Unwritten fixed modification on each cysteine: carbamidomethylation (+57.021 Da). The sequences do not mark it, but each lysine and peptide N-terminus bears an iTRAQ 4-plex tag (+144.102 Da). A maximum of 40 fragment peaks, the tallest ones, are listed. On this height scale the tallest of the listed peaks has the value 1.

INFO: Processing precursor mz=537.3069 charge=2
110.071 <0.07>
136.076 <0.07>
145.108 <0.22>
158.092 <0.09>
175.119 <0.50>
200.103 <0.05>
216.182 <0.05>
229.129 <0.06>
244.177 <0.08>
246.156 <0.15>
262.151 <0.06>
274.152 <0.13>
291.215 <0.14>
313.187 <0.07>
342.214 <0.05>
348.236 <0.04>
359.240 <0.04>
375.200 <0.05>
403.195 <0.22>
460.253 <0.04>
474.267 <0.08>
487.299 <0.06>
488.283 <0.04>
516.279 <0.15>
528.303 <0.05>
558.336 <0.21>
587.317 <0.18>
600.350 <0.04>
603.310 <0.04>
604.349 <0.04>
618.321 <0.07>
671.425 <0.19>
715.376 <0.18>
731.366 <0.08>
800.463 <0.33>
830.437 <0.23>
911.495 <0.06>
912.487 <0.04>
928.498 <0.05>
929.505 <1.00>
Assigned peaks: 145.108: tag ion, 158.092: y1-NH3+, 175.119: y1+, 200.103: AQ internal, 229.129: y2-NH3+, 246.156: y2+, 274.152: b1+, 313.187: IAQ internal, 342.214: y3-NH3+, 359.240: y3+, 375.200: a2+, 403.195: b2+, 487.299: y4+, 488.283: a3+, 516.279: b3+, 528.303: parent-H2O++, 558.336: y5+, 587.317: b4+, 671.425: y6+, 715.376: b5+, 800.463: y7+
Leading candidate: EEIAQLAR
Probability correct: 99%
Mods: only the fixed ones
Calculated mass: 1072.5999 Da
Error: -0.6 ppm
Explained intensity: 57%
Backbone bonds with an ion: 7 of 7
Source protein: Sigma non-opioid intracellular receptor 1 (Sigmar1, O55242)
Position in protein: 40-47
Species: Mus musculus
Residues whose order the peaks leave open: none

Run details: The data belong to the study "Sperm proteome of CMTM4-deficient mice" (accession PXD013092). Sample organism: Mus musculus. Sample conditions: material: sperm; itraq mix: Cmtm4 knockout and wild type. Digestion of the proteins employed trypsin. Tandem mass spectra were obtained on Q Exactive.